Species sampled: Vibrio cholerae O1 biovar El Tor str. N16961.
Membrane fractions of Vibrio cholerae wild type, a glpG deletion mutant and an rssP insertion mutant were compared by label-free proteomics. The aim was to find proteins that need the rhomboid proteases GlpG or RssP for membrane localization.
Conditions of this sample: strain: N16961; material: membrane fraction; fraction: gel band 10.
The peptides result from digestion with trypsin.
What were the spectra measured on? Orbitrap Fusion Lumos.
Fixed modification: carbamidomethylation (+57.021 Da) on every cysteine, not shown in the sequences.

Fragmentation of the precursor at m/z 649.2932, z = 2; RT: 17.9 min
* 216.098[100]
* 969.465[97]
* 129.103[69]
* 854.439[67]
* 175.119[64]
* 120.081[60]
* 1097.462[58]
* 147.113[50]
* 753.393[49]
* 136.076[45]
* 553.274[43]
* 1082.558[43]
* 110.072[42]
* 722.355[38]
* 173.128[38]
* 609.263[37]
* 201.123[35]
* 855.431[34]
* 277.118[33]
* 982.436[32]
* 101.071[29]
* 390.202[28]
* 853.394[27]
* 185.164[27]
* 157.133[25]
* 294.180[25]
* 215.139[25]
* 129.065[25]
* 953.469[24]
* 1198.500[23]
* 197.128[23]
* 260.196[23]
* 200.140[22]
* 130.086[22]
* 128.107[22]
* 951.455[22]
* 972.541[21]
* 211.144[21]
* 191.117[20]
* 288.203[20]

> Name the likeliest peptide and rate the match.
VTDEMLMESSR
Conf.: 0.99

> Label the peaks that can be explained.
a_2 = 173.13, y_1 = 175.12, b_2 = 201.12, y_5 = 609.26, y_6 = 722.36, y_7 = 853.39, y_8 = 982.44, y_9 = 1097.46, y_10 = 1198.50

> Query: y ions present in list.
y1, y5, y6, y7, y8, y9 and y10.

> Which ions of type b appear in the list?
b2.